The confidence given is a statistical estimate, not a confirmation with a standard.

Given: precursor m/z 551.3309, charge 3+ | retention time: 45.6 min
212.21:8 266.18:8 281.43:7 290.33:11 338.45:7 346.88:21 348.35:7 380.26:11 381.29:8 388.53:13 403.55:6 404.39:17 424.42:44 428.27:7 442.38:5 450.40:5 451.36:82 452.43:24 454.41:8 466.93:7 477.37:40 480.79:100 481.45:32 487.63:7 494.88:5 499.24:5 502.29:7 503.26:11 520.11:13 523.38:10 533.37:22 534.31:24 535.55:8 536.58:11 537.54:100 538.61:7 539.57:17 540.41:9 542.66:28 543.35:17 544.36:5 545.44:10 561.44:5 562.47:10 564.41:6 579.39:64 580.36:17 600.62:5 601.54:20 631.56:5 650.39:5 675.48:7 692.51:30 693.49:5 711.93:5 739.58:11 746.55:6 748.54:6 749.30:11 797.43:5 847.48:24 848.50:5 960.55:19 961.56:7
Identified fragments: 451.36 y1 +K(tmtpro) | 579.39 y2 +Q | 290.33 y2++ | 692.51 y3 +L | 346.88 y3++ | 403.55 y4++ +I | 847.48 b5 | 424.42 b5++ | 960.55 b6 +I | 480.79 b6++ | 537.54 b7++ +L | 601.54 b8++ +Q | 561.44 y2-H2O | 562.47 y2-NH3 | 675.48 y3-NH3 | 545.44 p-H2O+++ | 452.43 y1 13C | 580.36 y2 13C | 693.49 y3 13C | 848.50 b5 13C | 961.56 b6 13C
Rank 1: (tmtpro)-DEINAILQK(tmtpro) (95%)
Mods: a TMTpro tag on the N-terminus and a TMTpro tag on K9
Formula: C61[13C]14H128N14[15N]4O22
Explained intensity: 57%
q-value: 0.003
Order not fixed by the main ion series: D1-A5

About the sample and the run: The sample derives from Homo sapiens. Sample conditions: strain: HEK293T; material: cultured cells; extract: AHA-labelled newly synthesized proteins, streptavidin enrichment. The enzyme used for digestion was trypsin. Which instrument and fragmentation? Orbitrap Fusion Lumos and CID. MS2 resolution: low (0.5 m/z tolerance).